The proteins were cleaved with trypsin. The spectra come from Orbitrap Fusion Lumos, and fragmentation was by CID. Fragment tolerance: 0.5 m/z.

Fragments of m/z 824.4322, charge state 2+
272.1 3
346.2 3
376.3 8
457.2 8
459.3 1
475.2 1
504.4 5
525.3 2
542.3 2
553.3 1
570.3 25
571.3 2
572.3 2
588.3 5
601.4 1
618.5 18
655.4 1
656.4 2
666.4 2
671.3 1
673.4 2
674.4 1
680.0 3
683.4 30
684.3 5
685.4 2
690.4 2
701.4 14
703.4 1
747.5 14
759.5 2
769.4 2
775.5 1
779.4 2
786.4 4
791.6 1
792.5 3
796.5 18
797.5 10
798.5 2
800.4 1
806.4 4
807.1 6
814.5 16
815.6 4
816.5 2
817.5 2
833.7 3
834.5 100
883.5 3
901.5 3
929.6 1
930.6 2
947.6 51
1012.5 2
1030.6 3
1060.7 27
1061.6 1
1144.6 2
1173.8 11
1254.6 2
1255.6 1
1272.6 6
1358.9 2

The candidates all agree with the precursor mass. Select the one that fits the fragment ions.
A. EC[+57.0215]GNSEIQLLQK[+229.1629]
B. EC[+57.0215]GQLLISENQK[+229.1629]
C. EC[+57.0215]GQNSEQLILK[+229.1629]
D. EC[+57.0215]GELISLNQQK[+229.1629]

The answer is B, EC[+57.0215]GQLLISENQK[+229.1629].

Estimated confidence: confident, 99%
Peak assignments:
- b2-H2O, 272.1
- y1, 376.3
- b4-H2O, 457.2
- b4, 475.2
- y2, 504.4
- b5-H2O, 570.3
- b5, 588.3
- y3, 618.5
- a6, 673.4
- y10^2, 680.0
- b6-H2O, 683.4
- b6, 701.4
- y4, 747.5
- a7, 786.4
- b7-H2O, 796.5
- b7, 814.5
- y5-NH3, 817.5
- y5, 834.5
- b8-H2O, 883.5
- b8, 901.5
- y6, 947.6
- b9-H2O, 1012.5
- b9, 1030.6
- y7, 1060.7
- y7 iso1, 1061.6
- b10, 1144.6
- y8, 1173.8
- b11-H2O, 1254.6
- b11, 1272.6
- y10, 1358.9